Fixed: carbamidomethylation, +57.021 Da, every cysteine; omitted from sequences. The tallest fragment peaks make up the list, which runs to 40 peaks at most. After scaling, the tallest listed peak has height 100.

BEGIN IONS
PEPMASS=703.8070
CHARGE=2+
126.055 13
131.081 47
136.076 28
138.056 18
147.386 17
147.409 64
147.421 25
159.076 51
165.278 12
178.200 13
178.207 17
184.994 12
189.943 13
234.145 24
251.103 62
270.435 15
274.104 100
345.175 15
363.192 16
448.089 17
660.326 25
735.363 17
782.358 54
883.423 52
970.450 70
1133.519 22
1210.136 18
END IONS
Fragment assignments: 234.145: y2, 363.192: y3, 782.358: y7, 883.423: y8, 970.450: y9, 1133.519: y10, 159.076: b2, 274.104: b3, 345.175: y3-H2O, 131.081: a2, 251.103: YS internal, 136.076: Imm-Y
Ranked matches: {"SADYSTTNGFESK": "near certain, 99%"}
Mods: none
Chemical formula: C59H87N15O25
Calculated mass: 1405.5998 Da
Cleavages seen: 7 of 12
Source protein: uridine/cytidine kinase (LOC113494590, A0A7E5VKS4)
Protein's organism: Trichoplusia ni
Measured neutral mass: 1405.599 Da
Order not fixed by the main ion series: S1-A2, T7-F10, S12-K13

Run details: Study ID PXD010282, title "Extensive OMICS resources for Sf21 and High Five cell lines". The study covers Spodoptera frugiperda and Trichoplusia ni. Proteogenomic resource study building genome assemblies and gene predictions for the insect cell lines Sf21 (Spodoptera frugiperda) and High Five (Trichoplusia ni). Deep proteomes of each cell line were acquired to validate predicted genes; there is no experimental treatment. Recorded for this sample: strain: High Five; material: cells; extract: tryptic peptides, high pH reversed-phase prefractionated; method: MaxQuant Andromeda peak list, HCD FTMS. The peptides come from proteins digested with trypsin. Peaks come from MaxQuant's processed lists, in which most multiply charged fragments are given as 1+.